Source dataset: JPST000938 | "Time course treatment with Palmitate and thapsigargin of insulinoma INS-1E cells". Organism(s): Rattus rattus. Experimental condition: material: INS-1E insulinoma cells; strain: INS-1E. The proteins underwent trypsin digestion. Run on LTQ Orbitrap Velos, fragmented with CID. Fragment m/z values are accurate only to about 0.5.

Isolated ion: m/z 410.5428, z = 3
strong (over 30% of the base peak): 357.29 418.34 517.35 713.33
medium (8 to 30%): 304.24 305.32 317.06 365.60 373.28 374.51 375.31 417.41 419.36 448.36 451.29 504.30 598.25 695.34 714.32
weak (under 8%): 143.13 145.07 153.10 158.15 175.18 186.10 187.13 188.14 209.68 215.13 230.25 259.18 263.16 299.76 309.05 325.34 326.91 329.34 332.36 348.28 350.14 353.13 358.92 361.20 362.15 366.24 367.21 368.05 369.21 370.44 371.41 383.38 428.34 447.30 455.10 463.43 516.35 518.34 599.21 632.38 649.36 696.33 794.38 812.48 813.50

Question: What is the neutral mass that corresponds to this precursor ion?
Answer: Take the m/z, subtract 1.00728, multiply what remains by 3, and you get 1228.607 Da.

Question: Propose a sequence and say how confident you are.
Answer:
* [+304.2054]-LVDM[+15.9949]M[+15.9949]ER (prob. 99%)

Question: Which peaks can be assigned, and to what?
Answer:
* 158.15 = y1-NH3
* 175.18 = y1
* 299.76 = y4++
* 304.24 = y2
* 357.29 = y5++
* 418.34 = b1
* 419.36 = b1 M+1
* 451.29 = y3
* 517.35 = b2
* 518.34 = b2 M+1
* 598.25 = y4
* 599.21 = y4 M+1
* 632.38 = b3
* 695.34 = y5-H2O
* 713.33 = y5
* 714.32 = y5 M+1
* 812.48 = y6
* 813.50 = y6 M+1

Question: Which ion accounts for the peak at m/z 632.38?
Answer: The peak at m/z 632.38 comes from b3, that is, the first 3 residues (LVD), charge 1+.

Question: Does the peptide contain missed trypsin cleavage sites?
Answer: Count: 0.